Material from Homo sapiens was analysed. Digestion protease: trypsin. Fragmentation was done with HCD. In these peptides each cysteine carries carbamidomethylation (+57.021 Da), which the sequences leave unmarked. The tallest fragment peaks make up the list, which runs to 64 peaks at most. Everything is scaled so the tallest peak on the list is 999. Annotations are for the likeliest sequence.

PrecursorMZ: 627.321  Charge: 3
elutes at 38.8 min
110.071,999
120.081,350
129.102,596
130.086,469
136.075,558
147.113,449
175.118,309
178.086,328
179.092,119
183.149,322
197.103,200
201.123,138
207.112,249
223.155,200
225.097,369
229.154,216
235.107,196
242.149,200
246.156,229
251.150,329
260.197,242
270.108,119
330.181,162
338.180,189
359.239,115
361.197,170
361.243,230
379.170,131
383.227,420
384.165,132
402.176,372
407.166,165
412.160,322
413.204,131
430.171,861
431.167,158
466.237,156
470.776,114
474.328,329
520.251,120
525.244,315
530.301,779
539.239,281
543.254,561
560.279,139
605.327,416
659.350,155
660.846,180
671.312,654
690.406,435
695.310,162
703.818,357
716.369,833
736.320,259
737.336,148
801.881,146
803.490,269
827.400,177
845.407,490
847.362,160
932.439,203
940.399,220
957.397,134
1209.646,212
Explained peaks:
  110.071 Imm-H
  129.102 y1-H2O
  130.086 y1-NH3
  136.075 Imm-Y
  147.113 y1
  178.086 a1
  197.103 int(SH-CO)
  223.155 int(HL-CO)
  225.097 int(SH)
  229.154 y4-NH3^2
  242.149 int(LQ)
  251.150 int(HL)
  260.197 y2
  270.108 int(PGD)
  338.180 int(SHL)
  361.243 y3
  402.176 a3
  407.166 int(PGDH)
  412.160 b3-H2O
  430.171 b3
  466.237 int(SHLQ)
  470.776 y8^2
  474.328 y4
  520.251 int(PGDHL)
  525.244 b4-H2O
  539.239 b9^2
  543.254 b4
  605.327 y11^2
  660.846 y12-NH3^2
  671.312 b5
  690.406 y6
  695.310 b12-NH3^2
  703.818 b12^2
  801.881 b14-H2O^2
  803.490 y7
  1209.646 y11
Sequences that fit:
1. (ac)-YSHLQPGDHLTDITLK (99%)
Elemental formula: C84H130N22O27
Monoisotopic mass: 1878.9476 Da
Backbone bonds with an ion: 10 of 15
Source protein: Lysine--tRNA ligase (KARS1, Q15046)
Protein's organism: Homo sapiens
Order not shown by the fragments: Y1-H3, P6-D8, T11-D12